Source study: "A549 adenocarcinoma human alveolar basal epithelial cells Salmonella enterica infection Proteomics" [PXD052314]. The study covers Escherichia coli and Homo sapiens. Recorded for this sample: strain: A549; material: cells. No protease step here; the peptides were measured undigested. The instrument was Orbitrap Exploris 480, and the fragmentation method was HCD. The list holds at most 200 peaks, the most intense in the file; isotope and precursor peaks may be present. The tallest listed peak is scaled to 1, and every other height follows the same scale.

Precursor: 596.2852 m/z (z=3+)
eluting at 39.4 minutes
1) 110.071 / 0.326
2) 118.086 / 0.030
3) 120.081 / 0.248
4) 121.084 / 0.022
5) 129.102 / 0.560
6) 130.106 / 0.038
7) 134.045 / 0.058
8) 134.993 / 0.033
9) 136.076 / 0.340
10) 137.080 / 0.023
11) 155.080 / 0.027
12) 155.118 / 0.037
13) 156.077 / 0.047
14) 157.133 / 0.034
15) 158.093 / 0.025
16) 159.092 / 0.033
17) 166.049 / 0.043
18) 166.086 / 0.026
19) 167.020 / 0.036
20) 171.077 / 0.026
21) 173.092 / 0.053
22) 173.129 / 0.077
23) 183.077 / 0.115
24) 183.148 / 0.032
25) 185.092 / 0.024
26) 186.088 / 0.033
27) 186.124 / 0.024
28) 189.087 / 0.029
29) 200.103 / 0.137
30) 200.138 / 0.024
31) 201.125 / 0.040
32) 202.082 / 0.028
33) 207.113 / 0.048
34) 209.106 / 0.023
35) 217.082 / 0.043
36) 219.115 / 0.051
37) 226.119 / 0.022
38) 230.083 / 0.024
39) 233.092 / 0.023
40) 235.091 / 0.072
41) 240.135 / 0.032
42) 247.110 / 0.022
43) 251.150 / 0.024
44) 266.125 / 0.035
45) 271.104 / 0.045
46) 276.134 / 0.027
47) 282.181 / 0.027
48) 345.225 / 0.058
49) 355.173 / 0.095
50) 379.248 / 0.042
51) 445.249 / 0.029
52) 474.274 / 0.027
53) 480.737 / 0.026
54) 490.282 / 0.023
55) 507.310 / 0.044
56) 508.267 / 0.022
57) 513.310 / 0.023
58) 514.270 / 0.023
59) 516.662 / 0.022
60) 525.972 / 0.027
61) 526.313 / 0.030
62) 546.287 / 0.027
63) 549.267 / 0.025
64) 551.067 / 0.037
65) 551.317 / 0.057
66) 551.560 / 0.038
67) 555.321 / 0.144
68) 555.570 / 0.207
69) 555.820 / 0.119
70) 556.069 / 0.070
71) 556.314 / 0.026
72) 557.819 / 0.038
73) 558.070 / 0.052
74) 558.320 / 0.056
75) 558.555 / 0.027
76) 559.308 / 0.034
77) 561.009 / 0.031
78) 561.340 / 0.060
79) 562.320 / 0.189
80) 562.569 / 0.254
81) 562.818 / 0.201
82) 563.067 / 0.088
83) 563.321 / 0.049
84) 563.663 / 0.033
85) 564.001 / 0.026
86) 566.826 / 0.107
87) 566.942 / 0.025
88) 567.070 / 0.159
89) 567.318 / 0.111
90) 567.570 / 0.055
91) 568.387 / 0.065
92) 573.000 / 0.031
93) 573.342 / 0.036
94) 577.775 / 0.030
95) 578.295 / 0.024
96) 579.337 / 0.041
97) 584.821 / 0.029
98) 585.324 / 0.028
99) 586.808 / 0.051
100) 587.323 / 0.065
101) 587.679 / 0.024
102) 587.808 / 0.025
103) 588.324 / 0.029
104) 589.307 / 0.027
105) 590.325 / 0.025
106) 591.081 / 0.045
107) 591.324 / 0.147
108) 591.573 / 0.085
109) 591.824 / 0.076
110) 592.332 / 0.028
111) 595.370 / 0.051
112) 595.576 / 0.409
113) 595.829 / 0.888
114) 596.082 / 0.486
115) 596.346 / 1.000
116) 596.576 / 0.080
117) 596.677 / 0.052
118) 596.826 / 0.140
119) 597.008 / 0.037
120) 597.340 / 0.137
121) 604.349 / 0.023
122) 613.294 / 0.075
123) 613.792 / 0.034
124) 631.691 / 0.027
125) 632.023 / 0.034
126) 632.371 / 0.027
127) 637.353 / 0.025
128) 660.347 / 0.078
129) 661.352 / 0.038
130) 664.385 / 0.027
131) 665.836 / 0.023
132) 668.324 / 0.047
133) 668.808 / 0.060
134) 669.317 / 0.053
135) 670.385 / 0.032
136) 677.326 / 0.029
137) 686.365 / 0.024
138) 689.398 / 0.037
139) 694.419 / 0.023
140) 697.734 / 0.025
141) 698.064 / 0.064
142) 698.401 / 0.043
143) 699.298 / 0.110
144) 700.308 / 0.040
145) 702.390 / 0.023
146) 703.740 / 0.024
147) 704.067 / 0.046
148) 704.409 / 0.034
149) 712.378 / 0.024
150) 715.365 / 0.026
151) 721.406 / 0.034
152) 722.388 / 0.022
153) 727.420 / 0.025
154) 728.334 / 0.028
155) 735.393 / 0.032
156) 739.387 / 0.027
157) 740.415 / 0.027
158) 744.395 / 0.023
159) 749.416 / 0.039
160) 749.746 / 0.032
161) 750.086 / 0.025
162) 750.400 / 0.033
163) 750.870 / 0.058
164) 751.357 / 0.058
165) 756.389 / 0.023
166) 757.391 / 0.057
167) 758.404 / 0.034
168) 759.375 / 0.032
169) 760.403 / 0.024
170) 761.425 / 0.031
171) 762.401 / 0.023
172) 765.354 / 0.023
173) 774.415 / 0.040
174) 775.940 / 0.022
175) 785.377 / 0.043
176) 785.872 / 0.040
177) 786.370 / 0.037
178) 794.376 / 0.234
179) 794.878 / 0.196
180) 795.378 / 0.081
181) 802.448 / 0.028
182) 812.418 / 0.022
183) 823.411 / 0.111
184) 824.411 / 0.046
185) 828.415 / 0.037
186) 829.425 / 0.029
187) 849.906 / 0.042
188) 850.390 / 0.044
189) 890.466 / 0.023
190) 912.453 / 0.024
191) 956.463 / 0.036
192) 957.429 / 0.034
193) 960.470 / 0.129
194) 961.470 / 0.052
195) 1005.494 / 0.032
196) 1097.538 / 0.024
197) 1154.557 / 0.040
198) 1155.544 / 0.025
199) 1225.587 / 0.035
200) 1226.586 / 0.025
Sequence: AQSFQAGHHYWEVRA, firm, 99%
Modified residues: none | Calculated monoisotopic mass: 1785.8336 Da | Error: +0.1 ppm | Matched intensity: 21% | Bonds covered: 9 of 14 | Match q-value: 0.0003 | Protein match: E3 ubiquitin-protein ligase TRIM65 (TRIM65, Q6PJ69) | Position in protein: 376-390 | Neutral mass: 1785.834 Da | Stretches of unproven order: A1-Q2, S3-F4, W11-E12, V13-A15
Assignments: 110.071 Imm-H, 120.081 Imm-F, 121.084 Imm-F iso1, 136.076 Imm-Y, 137.080 Imm-Y iso1, 159.092 Imm-W, 183.077 b2-NH3+, 200.103 b2+, 266.125 AGH internal, 345.225 y3+, 480.737 y7++, 549.267 y8++, 577.775 y9++, 613.294 y10++, 613.792 y10++ iso1, 660.347 y5+, 661.352 y5+ iso1, 668.324 y11-H2O++, 668.808 y11-NH3++, 677.326 y11++, 785.377 y13-H2O++, 794.376 y13++, 794.878 y13++ iso1, 795.378 y13++ iso2, 823.411 y6+, 824.411 y6+ iso1, 960.470 y7+, 961.470 y7+ iso1, 1097.538 y8+, 1154.557 y9+, 1225.587 y10+, 1226.586 y10+ iso1